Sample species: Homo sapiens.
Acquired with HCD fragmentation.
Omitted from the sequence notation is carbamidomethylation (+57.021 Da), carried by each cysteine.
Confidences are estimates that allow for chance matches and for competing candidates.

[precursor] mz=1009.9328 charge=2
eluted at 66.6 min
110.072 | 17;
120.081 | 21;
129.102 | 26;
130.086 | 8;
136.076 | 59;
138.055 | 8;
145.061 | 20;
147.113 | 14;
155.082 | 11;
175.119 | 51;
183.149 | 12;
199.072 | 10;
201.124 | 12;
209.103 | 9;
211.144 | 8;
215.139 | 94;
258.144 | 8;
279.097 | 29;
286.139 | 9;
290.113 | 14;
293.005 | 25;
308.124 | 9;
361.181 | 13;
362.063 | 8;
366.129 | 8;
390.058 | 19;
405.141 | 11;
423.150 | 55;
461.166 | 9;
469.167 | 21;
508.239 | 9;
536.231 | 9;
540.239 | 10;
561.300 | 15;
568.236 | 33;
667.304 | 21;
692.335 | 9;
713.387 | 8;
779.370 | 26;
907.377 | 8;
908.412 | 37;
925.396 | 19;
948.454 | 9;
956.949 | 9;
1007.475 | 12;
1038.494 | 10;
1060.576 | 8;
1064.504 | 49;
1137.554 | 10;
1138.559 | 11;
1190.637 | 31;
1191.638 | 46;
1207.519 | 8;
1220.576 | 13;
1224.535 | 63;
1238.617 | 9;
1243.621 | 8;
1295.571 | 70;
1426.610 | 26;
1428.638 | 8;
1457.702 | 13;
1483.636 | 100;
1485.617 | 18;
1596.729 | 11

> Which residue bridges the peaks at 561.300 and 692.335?
Gap of 131.035 observed, consistent with residue mass 131.040 for methionine (M).

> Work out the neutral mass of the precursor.
The neutral mass is 2017.851 Da, from (m/z − 1.00728) × 2.

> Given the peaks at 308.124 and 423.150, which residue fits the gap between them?
Observed difference: 115.026. Matching residue: aspartate (D). Residue mass: 115.027.

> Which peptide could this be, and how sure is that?
GSYDIGMACGVESMSLADR
Confidence: 99%

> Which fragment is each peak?
| m/z | ion |
|---|---|
| 136.076 | Y immonium |
| 145.061 | b_2 |
| 175.119 | y_1 |
| 201.124 | internal-SL |
| 279.097 | internal-YD |
| 286.139 | internal-DIG |
| 290.113 | b_3-18 |
| 308.124 | b_3 |
| 361.181 | y_3 |
| 366.129 | internal-SYD |
| 405.141 | b_4-18 |
| 423.150 | b_4 |
| 508.239 | a_5 |
| 536.231 | b_5 |
| 561.300 | y_5 |
| 692.335 | y_6 |
| 779.370 | y_7 |
| 908.412 | y_8 |
| 1007.475 | y_9 |
| 1064.504 | y_10 |
| 1207.519 | y_11-17 |
| 1224.535 | y_11 |
| 1295.571 | y_12 |
| 1426.610 | y_13 |
| 1483.636 | y_14 |
| 1596.729 | y_15 |